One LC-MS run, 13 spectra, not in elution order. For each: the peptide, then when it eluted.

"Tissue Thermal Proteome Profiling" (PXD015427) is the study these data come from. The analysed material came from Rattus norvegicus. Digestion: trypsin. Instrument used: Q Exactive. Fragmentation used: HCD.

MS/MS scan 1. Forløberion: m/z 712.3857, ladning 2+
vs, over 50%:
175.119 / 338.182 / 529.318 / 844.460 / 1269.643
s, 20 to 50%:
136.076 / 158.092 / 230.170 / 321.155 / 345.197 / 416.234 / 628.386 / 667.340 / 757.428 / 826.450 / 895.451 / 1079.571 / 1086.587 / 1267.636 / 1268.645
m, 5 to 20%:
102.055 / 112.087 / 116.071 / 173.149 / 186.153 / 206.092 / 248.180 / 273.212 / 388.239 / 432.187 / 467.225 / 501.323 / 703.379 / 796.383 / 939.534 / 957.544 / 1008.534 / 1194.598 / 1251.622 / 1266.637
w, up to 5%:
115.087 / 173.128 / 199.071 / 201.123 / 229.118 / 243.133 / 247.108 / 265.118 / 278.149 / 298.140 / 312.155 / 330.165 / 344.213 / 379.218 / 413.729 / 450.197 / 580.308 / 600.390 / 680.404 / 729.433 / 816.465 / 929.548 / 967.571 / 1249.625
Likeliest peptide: [+229.1629]-DAIVESIEYR, confident
Fragment matches: 175.119 = y1+, 338.182 = y2+, 467.225 = y3+, 580.308 = y4+, 667.340 = y5+, 796.383 = y6+, 895.451 = y7+, 1008.534 = y8+, 1079.571 = y9+, 345.197 = b1+, 416.234 = b2+, 529.318 = b3+, 628.386 = b4+, 757.428 = b5+, 844.460 = b6+, 957.544 = b7+, 1086.587 = b8+, 158.092 = y1-NH3+, 321.155 = y2-NH3+, 450.197 = y3-NH3+, 826.450 = b6-H2O+, 939.534 = b7-H2O+, 388.239 = a2+, 501.323 = a3+, 600.390 = a4+, 729.433 = a5+, 816.465 = a6+, 929.548 = a7+, 703.379 = p-H2O++, 173.128 = internal SI-CO, 201.123 = internal SI, 229.118 = internal VE, 243.133 = internal IE, 312.155 = internal ESI-H2O, 330.165 = internal ESI, 102.055 = imm. E, 112.087 = imm. R-NH3, 136.076 = imm. Y, 230.170 = cleaved tag
Recorded at 45.8 min

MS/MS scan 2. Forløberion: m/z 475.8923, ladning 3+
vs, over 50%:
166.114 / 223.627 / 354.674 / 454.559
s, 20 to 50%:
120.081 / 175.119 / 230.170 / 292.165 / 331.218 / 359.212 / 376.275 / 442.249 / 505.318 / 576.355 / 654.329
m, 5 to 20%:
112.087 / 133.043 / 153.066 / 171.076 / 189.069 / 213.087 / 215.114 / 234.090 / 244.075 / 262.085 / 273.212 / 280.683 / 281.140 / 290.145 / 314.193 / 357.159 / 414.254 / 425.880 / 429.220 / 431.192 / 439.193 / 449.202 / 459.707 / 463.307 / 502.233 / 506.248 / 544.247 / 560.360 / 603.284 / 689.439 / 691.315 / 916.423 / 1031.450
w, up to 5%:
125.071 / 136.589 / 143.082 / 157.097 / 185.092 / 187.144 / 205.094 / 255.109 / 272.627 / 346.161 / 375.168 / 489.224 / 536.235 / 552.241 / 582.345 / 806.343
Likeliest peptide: [+229.1629]-EM[+15.9949]PDFDDRR, confident
Fragment matches: 175.119 = y1+, 331.218 = y2+, 166.114 = y2++, 223.627 = y3++, 281.140 = y4++, 354.674 = y5++, 359.212 = b1+, 506.248 = b2+, 314.193 = y2-NH3+, 429.220 = y3-NH3+, 215.114 = y3-NH3++, 544.247 = y4-NH3+, 272.627 = y4-NH3++, 691.315 = y5-NH3+, 346.161 = y5-NH3++, 806.343 = y6-NH3+, 442.249 = b2-CH4SO+, 654.329 = b4-CH4SO+, 916.423 = b6-CH4SO+, 1031.450 = b7-CH4SO+, 454.559 = p-CH4SO+++, 185.092 = internal PD-CO, 213.087 = internal PD, 112.087 = imm. R-NH3, 120.081 = imm. F, 230.170 = cleaved tag
Recorded at 22.2 min

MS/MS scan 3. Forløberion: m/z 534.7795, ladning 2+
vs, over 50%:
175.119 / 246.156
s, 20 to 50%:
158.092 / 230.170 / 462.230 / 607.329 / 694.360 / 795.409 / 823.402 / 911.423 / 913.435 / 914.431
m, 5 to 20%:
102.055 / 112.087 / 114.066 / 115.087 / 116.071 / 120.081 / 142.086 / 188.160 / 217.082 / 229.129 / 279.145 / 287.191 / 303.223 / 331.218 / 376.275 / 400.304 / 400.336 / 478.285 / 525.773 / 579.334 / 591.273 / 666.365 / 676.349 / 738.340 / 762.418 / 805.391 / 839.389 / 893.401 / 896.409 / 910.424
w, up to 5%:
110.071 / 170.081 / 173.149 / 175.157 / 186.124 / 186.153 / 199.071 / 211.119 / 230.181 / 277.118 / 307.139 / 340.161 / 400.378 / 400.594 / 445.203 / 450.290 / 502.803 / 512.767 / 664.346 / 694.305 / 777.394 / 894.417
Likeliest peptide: [+229.1629]-TFESEAR, confident
Fragment matches: 175.119 = y1+, 246.156 = y2+, 462.230 = y4+, 591.273 = y5+, 738.340 = y6+, 331.218 = b1+, 478.285 = b2+, 607.329 = b3+, 694.360 = b4+, 823.402 = b5+, 158.092 = y1-NH3+, 229.129 = y2-NH3+, 445.203 = y4-NH3+, 676.349 = b4-H2O+, 805.391 = b5-H2O+, 303.223 = a1+, 450.290 = a2+, 579.334 = a3+, 666.365 = a4+, 795.409 = a5+, 525.773 = p-H2O++, 199.071 = internal ES-H2O, 217.082 = internal ES, 277.118 = internal FE, 102.055 = imm. E, 112.087 = imm. R-NH3, 120.081 = imm. F, 230.170 = cleaved tag
Recorded at 23.8 min

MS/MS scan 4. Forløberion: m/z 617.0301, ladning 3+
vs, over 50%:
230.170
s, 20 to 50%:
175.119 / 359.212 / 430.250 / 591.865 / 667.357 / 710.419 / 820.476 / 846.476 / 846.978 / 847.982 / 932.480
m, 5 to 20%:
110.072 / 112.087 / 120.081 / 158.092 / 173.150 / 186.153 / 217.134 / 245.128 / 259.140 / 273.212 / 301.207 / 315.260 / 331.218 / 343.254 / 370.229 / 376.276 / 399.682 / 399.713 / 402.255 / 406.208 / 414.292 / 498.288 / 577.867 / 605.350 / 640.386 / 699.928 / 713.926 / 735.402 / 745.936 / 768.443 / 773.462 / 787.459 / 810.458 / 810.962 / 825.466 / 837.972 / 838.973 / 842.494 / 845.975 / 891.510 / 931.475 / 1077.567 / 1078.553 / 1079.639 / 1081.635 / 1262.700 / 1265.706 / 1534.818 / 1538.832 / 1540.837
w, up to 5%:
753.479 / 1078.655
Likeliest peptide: [+229.1629]-EAPLQGK[+229.1629]PFFTR, confident
Fragment matches: 175.119 = y1+, 667.357 = y5+, 1081.635 = y7+, 605.350 = y8++, 710.419 = y10++, 745.936 = y11++, 359.212 = b1+, 430.250 = b2+, 640.386 = b4+, 768.443 = b5+, 825.466 = b6+, 591.865 = b7++, 713.926 = b9++, 787.459 = b10++, 158.092 = y1-NH3+, 259.140 = y2-NH3+, 406.208 = y3-NH3+, 331.218 = a1+, 402.255 = a2+, 753.479 = internal PLQGK[+229.1629], 112.087 = imm. R-NH3, 120.081 = imm. F, 230.170 = cleaved tag
Recorded at 46.4 min

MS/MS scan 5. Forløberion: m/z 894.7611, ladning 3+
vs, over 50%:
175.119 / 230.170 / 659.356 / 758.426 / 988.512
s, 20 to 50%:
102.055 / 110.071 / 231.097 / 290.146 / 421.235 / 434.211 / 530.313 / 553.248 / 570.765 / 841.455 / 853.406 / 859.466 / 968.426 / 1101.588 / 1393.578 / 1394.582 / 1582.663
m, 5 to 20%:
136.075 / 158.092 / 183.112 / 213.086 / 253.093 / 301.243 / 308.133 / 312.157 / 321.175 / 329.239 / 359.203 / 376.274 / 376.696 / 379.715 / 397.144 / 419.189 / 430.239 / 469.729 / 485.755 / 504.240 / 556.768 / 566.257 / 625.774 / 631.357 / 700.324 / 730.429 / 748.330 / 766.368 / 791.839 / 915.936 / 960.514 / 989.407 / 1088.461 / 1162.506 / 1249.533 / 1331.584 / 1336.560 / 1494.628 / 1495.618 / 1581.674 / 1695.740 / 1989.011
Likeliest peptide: [+229.1629]-VGGSEVTELSTGSSGHDSSLFEDR, confident
Fragment matches: 175.119 = y1+, 290.146 = y2+, 419.189 = y3+, 566.257 = y4+, 766.368 = y6+, 853.406 = y7+, 968.426 = y8+, 553.248 = y9++, 1162.506 = y10+, 1249.533 = y11+, 1336.560 = y12+, 1393.578 = y13+, 1494.628 = y14+, 1581.674 = y15+, 329.239 = b1+, 530.313 = b4+, 659.356 = b5+, 758.426 = b6+, 859.466 = b7+, 988.512 = b8+, 1101.588 = b9+, 158.092 = y1-NH3+, 1088.461 = y9-NH3+, 841.455 = b7-H2O+, 301.243 = a1+, 631.357 = a5+, 730.429 = a6+, 960.514 = a8+, 213.086 = internal TE-H2O, 231.097 = internal TE, 253.093 = internal HD, 397.144 = internal SGHD, 102.055 = imm. E, 110.071 = imm. H, 230.170 = cleaved tag, 1394.582 = y13+ iso1, 1495.618 = y14+ iso1
Recorded at 42.9 min

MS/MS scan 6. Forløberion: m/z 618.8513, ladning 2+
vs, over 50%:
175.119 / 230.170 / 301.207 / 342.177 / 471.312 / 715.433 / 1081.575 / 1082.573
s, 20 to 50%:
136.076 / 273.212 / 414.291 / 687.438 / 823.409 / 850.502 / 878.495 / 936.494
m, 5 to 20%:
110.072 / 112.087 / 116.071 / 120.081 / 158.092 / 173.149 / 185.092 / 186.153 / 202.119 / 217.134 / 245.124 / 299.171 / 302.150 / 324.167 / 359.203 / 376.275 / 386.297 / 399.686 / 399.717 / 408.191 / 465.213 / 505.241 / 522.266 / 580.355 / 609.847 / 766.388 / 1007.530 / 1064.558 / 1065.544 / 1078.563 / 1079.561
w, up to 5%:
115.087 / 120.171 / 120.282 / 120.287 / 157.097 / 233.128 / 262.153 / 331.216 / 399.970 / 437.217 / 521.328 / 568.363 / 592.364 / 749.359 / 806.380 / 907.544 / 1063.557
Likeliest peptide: [+229.1629]-ALGPFYPSR, confident
Fragment matches: 175.119 = y1+, 262.153 = y2+, 359.203 = y3+, 522.266 = y4+, 766.388 = y6+, 823.409 = y7+, 936.494 = y8+, 301.207 = b1+, 414.291 = b2+, 471.312 = b3+, 568.363 = b4+, 715.433 = b5+, 878.495 = b6+, 158.092 = y1-NH3+, 245.124 = y2-NH3+, 342.177 = y3-NH3+, 505.241 = y4-NH3+, 749.359 = y6-NH3+, 806.380 = y7-NH3+, 273.212 = a1+, 386.297 = a2+, 687.438 = a5+, 850.502 = a6+, 609.847 = p-H2O++, 157.097 = internal PS-CO, 185.092 = internal PS, 302.150 = internal GPF, 408.191 = internal PFY, 465.213 = internal GPFY, 112.087 = imm. R-NH3, 120.081 = imm. F, 136.076 = imm. Y, 230.170 = cleaved tag
Recorded at 46.2 min

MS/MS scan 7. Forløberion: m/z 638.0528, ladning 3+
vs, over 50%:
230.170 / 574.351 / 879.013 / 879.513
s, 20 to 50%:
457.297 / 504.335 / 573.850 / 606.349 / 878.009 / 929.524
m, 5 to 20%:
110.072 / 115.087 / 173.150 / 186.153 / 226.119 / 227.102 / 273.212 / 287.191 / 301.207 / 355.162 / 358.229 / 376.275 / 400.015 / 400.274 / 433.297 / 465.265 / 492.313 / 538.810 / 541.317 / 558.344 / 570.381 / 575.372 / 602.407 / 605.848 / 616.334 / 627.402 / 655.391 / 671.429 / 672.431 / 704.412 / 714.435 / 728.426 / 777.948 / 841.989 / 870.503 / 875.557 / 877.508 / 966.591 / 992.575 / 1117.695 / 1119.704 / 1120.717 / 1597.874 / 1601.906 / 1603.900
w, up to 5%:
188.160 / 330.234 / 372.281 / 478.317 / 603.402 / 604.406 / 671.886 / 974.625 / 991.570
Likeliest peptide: [+229.1629]-GAVLGSLRPQEAAGK[+229.1629], confident
Fragment matches: 376.275 = y1+, 433.297 = y2+, 504.335 = y3+, 575.372 = y4+, 704.412 = y5+, 929.524 = y7+, 465.265 = y7++, 671.886 = y11++, 728.426 = y12++, 287.191 = b1+, 358.229 = b2+, 457.297 = b3+, 570.381 = b4+, 627.402 = b5+, 714.435 = b6+, 492.313 = b8++, 558.344 = y4-NH3+, 966.591 = b8-NH3+, 330.234 = a2+, 355.162 = internal PQE, 230.170 = cleaved tag
Recorded at 40.5 min

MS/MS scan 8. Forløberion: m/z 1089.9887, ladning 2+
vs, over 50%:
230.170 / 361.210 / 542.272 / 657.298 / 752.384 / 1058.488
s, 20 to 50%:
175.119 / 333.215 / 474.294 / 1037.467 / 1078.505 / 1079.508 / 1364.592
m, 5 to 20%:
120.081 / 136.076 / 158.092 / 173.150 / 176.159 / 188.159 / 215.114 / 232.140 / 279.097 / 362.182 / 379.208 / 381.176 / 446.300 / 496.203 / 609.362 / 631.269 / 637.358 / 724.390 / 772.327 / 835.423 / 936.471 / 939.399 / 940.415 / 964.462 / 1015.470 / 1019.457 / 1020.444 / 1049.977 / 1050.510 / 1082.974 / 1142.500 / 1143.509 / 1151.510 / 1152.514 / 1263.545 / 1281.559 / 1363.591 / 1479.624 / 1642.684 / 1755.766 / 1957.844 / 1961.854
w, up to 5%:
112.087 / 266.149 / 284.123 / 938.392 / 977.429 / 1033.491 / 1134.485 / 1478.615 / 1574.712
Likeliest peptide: [+229.1629]-MLYDM[+15.9949]ENPPADDYFGR, confident
Fragment matches: 175.119 = y1+, 232.140 = y2+, 379.208 = y3+, 542.272 = y4+, 657.298 = y5+, 772.327 = y6+, 940.415 = y8+, 1037.467 = y9+, 1151.510 = y10+, 361.210 = b1+, 474.294 = b2+, 637.358 = b3+, 752.384 = b4+, 1142.500 = b7+, 158.092 = y1-NH3+, 215.114 = y2-NH3+, 362.182 = y3-NH3+, 1019.457 = y9-H2O+, 1020.444 = y9-NH3+, 1134.485 = y10-NH3+, 1363.591 = y12-CH4SO+, 1478.615 = y13-CH4SO+, 835.423 = b5-CH4SO+, 964.462 = b6-CH4SO+, 1078.505 = b7-CH4SO+, 333.215 = a1+, 446.300 = a2+, 609.362 = a3+, 724.390 = a4+, 266.149 = internal PPA, 279.097 = internal YD, 284.123 = internal PAD, 381.176 = internal PPAD, 496.203 = internal PPADD, 112.087 = imm. R-NH3, 120.081 = imm. F, 136.076 = imm. Y, 230.170 = cleaved tag, 1079.508 = b7-CH4SO+ iso1, 1143.509 = b7+ iso1
Recorded at 49.4 min

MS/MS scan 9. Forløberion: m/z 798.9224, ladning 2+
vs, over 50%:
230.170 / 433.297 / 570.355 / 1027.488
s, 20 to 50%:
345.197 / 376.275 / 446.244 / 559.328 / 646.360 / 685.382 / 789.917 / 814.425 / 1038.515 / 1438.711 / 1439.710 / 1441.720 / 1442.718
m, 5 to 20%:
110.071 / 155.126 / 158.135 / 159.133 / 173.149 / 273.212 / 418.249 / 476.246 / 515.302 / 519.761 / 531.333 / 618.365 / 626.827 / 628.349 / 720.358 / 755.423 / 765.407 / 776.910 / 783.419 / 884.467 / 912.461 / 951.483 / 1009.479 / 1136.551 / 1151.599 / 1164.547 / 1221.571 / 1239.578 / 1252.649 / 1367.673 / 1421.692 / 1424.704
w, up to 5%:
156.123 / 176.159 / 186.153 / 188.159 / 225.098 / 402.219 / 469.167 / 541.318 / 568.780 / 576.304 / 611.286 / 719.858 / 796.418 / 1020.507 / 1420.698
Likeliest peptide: [+229.1629]-DTLSHEDHGK[+229.1629], confident
Fragment matches: 376.275 = y1+, 433.297 = y2+, 570.355 = y3+, 685.382 = y4+, 814.425 = y5+, 951.483 = y6+, 476.246 = y6++, 1038.515 = y7+, 519.761 = y7++, 1151.599 = y8+, 576.304 = y8++, 1252.649 = y9+, 626.827 = y9++, 345.197 = b1+, 446.244 = b2+, 559.328 = b3+, 646.360 = b4+, 783.419 = b5+, 912.461 = b6+, 1027.488 = b7+, 1164.547 = b8+, 1221.571 = b9+, 611.286 = b9++, 796.418 = y5-H2O+, 1020.507 = y7-H2O+, 541.318 = b3-H2O+, 628.349 = b4-H2O+, 765.407 = b5-H2O+, 1009.479 = b7-H2O+, 418.249 = a2+, 531.333 = a3+, 618.365 = a4+, 755.423 = a5+, 884.467 = a6+, 1136.551 = a8+, 789.917 = p-H2O++, 225.098 = internal SH, 469.167 = internal SHED, 110.071 = imm. H, 230.170 = cleaved tag
Recorded at 18.0 min

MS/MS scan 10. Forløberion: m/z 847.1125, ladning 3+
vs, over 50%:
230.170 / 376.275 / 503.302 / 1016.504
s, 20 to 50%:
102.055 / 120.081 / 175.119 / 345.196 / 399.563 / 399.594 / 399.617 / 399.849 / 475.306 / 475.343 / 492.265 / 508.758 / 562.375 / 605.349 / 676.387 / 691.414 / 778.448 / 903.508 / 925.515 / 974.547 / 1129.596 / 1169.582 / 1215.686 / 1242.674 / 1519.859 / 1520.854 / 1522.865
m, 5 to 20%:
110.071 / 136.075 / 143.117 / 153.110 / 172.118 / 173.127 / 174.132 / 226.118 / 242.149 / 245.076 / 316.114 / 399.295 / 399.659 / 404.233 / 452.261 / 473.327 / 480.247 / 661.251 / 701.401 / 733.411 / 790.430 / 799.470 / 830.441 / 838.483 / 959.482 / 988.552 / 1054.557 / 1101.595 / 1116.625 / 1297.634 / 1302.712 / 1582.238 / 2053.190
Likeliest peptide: [+229.1629]-SSVPTEEGLIQDEFSESVK[+229.1629], confident
Fragment matches: 376.275 = y1+, 475.343 = y2+, 562.375 = y3+, 691.414 = y4+, 778.448 = y5+, 925.515 = y6+, 1054.557 = y7+, 1169.582 = y8+, 1297.634 = y9+, 404.233 = b2+, 503.302 = b3+, 701.401 = b5+, 830.441 = b6+, 959.482 = b7+, 1016.504 = b8+, 1129.596 = b9+, 1242.674 = b10+, 475.306 = a3+, 1101.595 = a9+, 242.149 = internal IQ, 245.076 = internal DE, 316.114 = internal EEG, 102.055 = imm. E, 120.081 = imm. F, 230.170 = cleaved tag
Recorded at 54.4 min

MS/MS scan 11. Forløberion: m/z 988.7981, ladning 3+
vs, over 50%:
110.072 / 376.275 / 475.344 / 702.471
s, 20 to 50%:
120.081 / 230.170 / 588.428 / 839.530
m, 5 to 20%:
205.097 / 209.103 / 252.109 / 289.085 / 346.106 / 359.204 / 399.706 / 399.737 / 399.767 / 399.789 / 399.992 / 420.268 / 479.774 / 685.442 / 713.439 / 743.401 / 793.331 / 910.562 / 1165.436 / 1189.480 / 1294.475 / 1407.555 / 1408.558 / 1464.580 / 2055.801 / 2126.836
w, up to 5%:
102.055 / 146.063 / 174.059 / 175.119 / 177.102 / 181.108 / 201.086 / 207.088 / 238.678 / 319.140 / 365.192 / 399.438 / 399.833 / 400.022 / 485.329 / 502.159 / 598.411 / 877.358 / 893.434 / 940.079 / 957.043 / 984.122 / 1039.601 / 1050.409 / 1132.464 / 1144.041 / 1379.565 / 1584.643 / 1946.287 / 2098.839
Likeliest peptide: [+42.0106]-MDGYQRPC[+57.0215]DEIGFNAEEAHNIVK[+229.1629], confident
Fragment matches: 376.275 = y1+, 475.344 = y2+, 588.428 = y3+, 702.471 = y4+, 839.530 = y5+, 420.268 = y5++, 910.562 = y6+, 1039.601 = y7+, 174.059 = b1+, 289.085 = b2+, 346.106 = b3+, 793.331 = b6+, 1050.409 = b8+, 1165.436 = b9+, 1294.475 = b10+, 1407.555 = b11+, 1464.580 = b12+, 685.442 = y4-NH3+, 146.063 = a1+, 1379.565 = a11+, 177.102 = internal GF-CO, 181.108 = internal AH-CO, 201.086 = internal AE, 205.097 = internal GF, 209.103 = internal AH, 252.109 = internal HN, 319.140 = internal GFN, 365.192 = internal HNI, 502.159 = internal PC[+57.0215]DE, 102.055 = imm. E, 110.072 = imm. H, 120.081 = imm. F, 230.170 = cleaved tag, 1408.558 = b11+ iso1
Recorded at 47.3 min

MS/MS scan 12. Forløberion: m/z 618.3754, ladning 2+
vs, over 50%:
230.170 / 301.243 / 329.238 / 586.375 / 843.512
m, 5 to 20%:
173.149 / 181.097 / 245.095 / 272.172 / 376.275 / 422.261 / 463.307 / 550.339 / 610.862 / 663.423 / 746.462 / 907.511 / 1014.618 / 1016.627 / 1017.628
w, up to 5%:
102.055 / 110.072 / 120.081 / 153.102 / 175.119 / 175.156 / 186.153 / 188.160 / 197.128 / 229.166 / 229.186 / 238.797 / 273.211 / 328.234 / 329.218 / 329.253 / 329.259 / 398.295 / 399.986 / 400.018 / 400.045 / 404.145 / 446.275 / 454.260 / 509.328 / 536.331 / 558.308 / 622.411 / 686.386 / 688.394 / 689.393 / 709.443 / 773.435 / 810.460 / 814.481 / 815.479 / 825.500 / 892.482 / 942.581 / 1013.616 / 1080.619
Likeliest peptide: [+229.1629]-VPM[+15.9949]LSSK[+229.1629], confident
Fragment matches: 376.275 = y1+, 463.307 = y2+, 550.339 = y3+, 663.423 = y4+, 810.460 = y5+, 907.511 = y6+, 454.260 = y6++, 329.238 = b1+, 773.435 = b5+, 746.462 = y5-CH4SO+, 843.512 = y6-CH4SO+, 422.261 = y6-CH4SO++, 509.328 = b3-CH4SO+, 622.411 = b4-CH4SO+, 709.443 = b5-CH4SO+, 301.243 = a1+, 398.295 = a2+, 586.375 = p-CH4SO++, 230.170 = cleaved tag
Recorded at 38.3 min

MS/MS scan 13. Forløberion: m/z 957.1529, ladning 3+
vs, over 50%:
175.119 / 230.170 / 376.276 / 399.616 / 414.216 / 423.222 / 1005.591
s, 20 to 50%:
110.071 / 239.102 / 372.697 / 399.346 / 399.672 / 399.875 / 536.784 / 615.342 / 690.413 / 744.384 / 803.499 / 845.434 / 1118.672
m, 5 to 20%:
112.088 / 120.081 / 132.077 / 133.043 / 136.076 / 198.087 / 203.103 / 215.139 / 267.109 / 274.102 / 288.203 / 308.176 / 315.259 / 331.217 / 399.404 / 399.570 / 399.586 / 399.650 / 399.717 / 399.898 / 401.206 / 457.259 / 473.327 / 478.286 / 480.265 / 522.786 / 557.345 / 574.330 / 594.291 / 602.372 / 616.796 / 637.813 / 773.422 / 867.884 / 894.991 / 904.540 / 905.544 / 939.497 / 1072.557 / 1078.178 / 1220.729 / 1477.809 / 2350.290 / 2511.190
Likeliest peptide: [+229.1629]-TFHETLNC[+57.0215]C[+57.0215]GSNTLTTLTTTVLR, confident
Fragment matches: 175.119 = y1+, 288.203 = y2+, 690.413 = y6+, 803.499 = y7+, 904.540 = y8+, 1005.591 = y9+, 1118.672 = y10+, 1477.809 = y14+, 331.217 = b1+, 478.286 = b2+, 615.342 = b3+, 308.176 = b3++, 744.384 = b4+, 372.697 = b4++, 845.434 = b5+, 423.222 = b5++, 1072.557 = b7+, 536.784 = b7++, 616.796 = b8++, 414.216 = b5-H2O++, 867.884 = b13-NH3++, 203.103 = internal TT, 215.139 = internal TL, 267.109 = internal HE, 110.071 = imm. H, 112.088 = imm. R-NH3, 120.081 = imm. F, 133.043 = imm. C(cam), 230.170 = cleaved tag, 905.544 = y8+ iso1
Recorded at 58.7 min